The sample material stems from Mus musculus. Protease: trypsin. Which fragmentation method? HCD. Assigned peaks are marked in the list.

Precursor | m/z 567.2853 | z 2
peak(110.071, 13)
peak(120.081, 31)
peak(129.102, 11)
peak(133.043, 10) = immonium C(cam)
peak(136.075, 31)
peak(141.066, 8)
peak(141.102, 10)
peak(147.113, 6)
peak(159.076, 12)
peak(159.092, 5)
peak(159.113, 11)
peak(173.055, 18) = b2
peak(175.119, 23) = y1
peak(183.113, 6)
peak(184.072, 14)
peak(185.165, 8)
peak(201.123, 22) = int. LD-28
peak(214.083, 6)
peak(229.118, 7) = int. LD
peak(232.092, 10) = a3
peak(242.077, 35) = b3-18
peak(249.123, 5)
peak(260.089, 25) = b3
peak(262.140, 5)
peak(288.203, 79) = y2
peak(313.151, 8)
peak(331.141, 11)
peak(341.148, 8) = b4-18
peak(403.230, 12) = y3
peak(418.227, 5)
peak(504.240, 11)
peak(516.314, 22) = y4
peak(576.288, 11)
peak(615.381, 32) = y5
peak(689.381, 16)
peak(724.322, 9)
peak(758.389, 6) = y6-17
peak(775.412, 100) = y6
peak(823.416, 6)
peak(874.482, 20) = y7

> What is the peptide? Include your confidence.
1. DGSVC(+57.02)VLDLR, confident, 99%

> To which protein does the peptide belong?
F-box-like/WD repeat-containing protein TBL1X (Tbl1x, Q9QXE7), residues 517 to 526; it is shared, with other genes numbering 1.

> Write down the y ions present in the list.
y1, y2, y3, y4, y5, y6 and y7.